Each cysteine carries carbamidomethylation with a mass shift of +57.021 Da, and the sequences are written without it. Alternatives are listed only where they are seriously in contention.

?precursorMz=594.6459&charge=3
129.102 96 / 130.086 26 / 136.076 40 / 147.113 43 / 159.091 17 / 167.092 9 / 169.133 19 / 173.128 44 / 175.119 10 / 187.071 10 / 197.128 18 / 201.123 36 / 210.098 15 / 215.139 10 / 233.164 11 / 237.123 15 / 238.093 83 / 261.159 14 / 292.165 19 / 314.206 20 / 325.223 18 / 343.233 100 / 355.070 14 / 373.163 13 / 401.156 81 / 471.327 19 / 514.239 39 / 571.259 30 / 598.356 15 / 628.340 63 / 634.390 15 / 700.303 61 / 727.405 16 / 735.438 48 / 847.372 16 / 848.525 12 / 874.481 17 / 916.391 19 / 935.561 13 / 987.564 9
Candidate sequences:
1. (carb)-GHYLGEFSITYKPVK [high]
Modifications: carbamylation on the N-terminus
Chemical formula: C84H124N20O23
Precursor mass error: +0.6 ppm
Backbone bonds with an ion: 12 of 14
Protein match: Small ribosomal subunit protein uS19 (RPS15, P62841)
Protein positions: 113-127
Order not shown by the fragments: G1-H2, P13-V14
Fragment annotation:
129.102 96 [y1-H2O+] / 130.086 26 [y1-NH3+] / 136.076 40 [Y immonium] / 147.113 43 [y1+] / 159.091 17 [unknown] / 167.092 9 [unknown] / 169.133 19 [int. PV-CO] / 173.128 44 [int. SI-CO] / 175.119 10 [unknown] / 187.071 10 [int. GE] / 197.128 18 [int. PV] / 201.123 36 [int. SI] / 210.098 15 [a2+] / 215.139 10 [int. IT] / 233.164 11 [unknown] / 237.123 15 [unknown] / 238.093 83 [b2+] / 261.159 14 [unknown] / 292.165 19 [int. YK] / 314.206 20 [unknown] / 325.223 18 [y3-H2O+] / 343.233 100 [y3+] / 355.070 14 [unknown] / 373.163 13 [a3+] / 401.156 81 [b3+] / 471.327 19 [y4+] / 514.239 39 [b4+] / 571.259 30 [b5+] / 598.356 15 [unknown] / 628.340 63 [unknown] / 634.390 15 [y5+] / 700.303 61 [b6+] / 727.405 16 [unknown] / 735.438 48 [y6+] / 847.372 16 [b7+] / 848.525 12 [y7+] / 874.481 17 [unknown] / 916.391 19 [b8-H2O+] / 935.561 13 [y8+] / 987.564 9 [unknown]

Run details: The biological material was derived from Homo sapiens. The sample: material: lung tissue; clinical group: lung squamous cell carcinoma tumor; method: label-free LC-MS/MS, Q Exactive, basic reversed-phase fractionation; fraction: bRPLC fraction 06. MS2 fragmentation method: HCD.